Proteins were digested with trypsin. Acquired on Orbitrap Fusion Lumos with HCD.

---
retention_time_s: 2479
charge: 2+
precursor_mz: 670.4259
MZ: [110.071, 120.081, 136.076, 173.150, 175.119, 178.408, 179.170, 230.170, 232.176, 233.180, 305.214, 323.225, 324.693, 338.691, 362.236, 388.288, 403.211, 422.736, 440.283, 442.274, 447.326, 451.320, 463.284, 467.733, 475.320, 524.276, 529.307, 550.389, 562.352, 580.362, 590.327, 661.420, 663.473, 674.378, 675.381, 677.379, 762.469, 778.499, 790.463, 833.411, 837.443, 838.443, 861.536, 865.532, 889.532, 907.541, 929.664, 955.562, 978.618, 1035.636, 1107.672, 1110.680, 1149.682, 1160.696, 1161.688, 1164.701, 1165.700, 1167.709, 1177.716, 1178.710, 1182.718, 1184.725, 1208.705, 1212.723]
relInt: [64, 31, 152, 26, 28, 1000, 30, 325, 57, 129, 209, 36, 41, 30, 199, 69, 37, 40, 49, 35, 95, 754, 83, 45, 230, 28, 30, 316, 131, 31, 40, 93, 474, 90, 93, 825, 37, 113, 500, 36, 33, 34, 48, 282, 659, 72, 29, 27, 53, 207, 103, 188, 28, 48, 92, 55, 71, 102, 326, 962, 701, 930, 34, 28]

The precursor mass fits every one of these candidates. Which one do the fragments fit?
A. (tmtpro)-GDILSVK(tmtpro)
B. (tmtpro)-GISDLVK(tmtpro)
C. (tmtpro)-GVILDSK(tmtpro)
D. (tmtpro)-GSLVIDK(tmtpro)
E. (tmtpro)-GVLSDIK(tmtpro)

Option B, (tmtpro)-GISDLVK(tmtpro). The number of matched b and y ions is 6 for A, 12 for B, 5 for C, 7 for D and 6 for E.

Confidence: high, 99%
Fragment annotation:
305.21 intact tag
362.24 b1
447.33 a2
451.32 y1
475.32 b2
550.39 y2
562.35 b3
661.42 precursor-H2O 2+
663.47 y3
677.38 b4
762.47 a5
778.50 y4
790.46 b5
861.54 a6
865.53 y5
889.53 b6
978.62 y6